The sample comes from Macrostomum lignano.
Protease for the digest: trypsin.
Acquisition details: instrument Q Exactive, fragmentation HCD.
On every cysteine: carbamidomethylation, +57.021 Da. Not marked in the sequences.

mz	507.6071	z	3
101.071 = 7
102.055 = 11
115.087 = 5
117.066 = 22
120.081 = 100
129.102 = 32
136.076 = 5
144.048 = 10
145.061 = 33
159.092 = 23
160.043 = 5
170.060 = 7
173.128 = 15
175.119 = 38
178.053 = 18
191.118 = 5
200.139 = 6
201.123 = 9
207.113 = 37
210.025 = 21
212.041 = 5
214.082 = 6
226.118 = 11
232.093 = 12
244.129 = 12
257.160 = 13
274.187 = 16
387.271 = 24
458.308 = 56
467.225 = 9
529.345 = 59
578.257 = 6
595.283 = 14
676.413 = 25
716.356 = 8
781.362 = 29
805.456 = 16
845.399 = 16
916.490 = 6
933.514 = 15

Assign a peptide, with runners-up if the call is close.
SGSLDKQEFAALVR - 99%

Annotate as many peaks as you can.
101.071 -> imm. Q | 102.055 -> imm. E | 117.066 -> a2 | 120.081 -> imm. F | 145.061 -> b2 | 173.128 -> internal-SL-CO | 175.119 -> y1 | 201.123 -> internal-SL | 214.082 -> b3-H2O | 232.093 -> b3 | 244.129 -> internal-DK | 257.160 -> y2-NH3 | 274.187 -> y2 | 387.271 -> y3 | 458.308 -> y4 | 529.345 -> y5 | 676.413 -> y6 | 716.356 -> b7 | 805.456 -> y7 | 845.399 -> b8 | 916.490 -> y8-NH3 | 933.514 -> y8

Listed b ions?
b2, b3, b7 and b8.

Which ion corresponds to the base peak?
The identity of the m/z 120.081 peak is imm. F: the immonium ion of phenylalanine.

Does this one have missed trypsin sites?
The peptide has 1, after K6.